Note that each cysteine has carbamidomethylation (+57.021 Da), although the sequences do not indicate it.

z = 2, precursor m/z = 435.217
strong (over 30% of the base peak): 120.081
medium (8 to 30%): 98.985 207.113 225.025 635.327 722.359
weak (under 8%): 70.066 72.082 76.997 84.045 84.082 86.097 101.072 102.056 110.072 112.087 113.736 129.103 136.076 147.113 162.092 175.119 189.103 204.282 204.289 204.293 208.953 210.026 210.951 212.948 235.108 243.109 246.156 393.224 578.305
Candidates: {"FSGGQFAR": "high, 99%"}
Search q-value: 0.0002; Order taken from the database: G4-Q5
Assigned peaks: 175.119 y1, 246.156 y2, 393.224 y3, 578.305 y5, 635.327 y6, 722.359 y7, 235.108 b2, 207.113 a2, 243.109 GGQ internal, 84.045 immonium Q-NH3, 101.072 immonium Q, 112.087 immonium R-NH3, 120.081 immonium F

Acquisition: For digestion, trypsin was used. Spectrometer: Q Exactive.